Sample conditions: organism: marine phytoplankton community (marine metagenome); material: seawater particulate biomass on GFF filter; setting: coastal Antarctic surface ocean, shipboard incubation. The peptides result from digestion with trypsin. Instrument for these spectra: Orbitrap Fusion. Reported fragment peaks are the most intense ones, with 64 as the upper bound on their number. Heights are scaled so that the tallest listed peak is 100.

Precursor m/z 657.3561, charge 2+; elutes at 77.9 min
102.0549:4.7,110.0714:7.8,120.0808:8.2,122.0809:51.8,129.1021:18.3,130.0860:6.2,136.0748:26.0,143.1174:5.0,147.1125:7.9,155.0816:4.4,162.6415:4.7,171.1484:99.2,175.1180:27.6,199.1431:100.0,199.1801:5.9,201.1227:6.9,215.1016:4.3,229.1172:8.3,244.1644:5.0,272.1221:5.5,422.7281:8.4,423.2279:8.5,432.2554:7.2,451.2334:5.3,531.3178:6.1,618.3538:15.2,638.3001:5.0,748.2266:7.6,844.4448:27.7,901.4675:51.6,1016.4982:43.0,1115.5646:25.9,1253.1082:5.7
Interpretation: VVVDGPESVTGVR
Conf.: 99%
Molecular formula: C56H96N16O20
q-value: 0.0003
Precursor neutral mass: 1312.698 Da
Order taken from the database: P6-E7, T10-V12
Peak assignments: y1 175.1180, y4 432.2554, y5 531.3178, y6 618.3538, y8 844.4448, y8++ 422.7281, y9 901.4675, y9++ 451.2334, y10 1016.4982, y11 1115.5646, b2 199.1431, a2 171.1484, int(GP) 155.0816, int(VT) 201.1227, int(VD) 215.1016, int(VDG) 272.1221, immonium E 102.0549, y8++ M+1 423.2279